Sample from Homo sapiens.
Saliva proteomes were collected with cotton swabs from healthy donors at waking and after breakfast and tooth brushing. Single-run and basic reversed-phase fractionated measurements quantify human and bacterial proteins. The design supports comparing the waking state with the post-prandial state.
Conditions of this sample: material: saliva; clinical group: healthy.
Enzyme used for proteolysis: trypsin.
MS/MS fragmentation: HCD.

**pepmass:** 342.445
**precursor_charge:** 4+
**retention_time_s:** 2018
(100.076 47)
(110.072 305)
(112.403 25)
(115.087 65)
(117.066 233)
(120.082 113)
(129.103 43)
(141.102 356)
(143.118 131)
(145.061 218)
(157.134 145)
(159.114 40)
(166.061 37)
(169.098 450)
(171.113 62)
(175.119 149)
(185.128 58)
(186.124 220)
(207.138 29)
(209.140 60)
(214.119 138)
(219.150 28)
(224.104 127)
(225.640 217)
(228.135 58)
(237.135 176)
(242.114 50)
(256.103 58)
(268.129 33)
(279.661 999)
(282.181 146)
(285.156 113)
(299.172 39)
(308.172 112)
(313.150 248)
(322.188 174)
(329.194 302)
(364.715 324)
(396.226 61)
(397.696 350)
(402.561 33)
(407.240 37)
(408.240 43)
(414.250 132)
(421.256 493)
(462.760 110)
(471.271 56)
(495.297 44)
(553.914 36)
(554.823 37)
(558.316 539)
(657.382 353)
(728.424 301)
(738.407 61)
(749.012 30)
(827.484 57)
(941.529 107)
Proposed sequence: GSPAINVAVHVFR (99%)
Elemental formula: C62H99N19O16 | Calculated mass: 1365.7517 Da | Share of listed intensity explained: 85% | Bonds covered: 11 of 12 | Protein match: Transthyretin (TTR, P02766)
Fragment annotation: [(110.07, "immonium H"), (117.07, "a2"), (120.08, "immonium F"), (141.10, "internal PA-CO"), (143.12, "internal VA-CO"), (145.06, "b2"), (157.13, "internal AI-CO"), (169.10, "internal PA"), (171.11, "internal VA"), (175.12, "y1"), (185.13, "internal AI"), (209.14, "internal VH-CO"), (214.12, "a3"), (224.10, "b3-H2O"), (228.14, "internal IN"), (237.14, "internal VH"), (242.11, "b3"), (279.66, "y4++"), (282.18, "internal PAI"), (285.16, "a4"), (299.17, "internal AIN"), (308.17, "internal AVH"), (313.15, "b4"), (322.19, "y2"), (329.19, "y5++"), (364.72, "y6++"), (396.23, "internal PAIN"), (407.24, "internal VAVH"), (408.24, "y11+++"), (414.25, "y7++"), (421.26, "y3"), (462.76, "y8-NH3++"), (471.27, "y8++"), (495.30, "internal PAINV"), (554.82, "y10-NH3++"), (558.32, "y4"), (657.38, "y5"), (728.42, "y6"), (827.48, "y7"), (941.53, "y8")]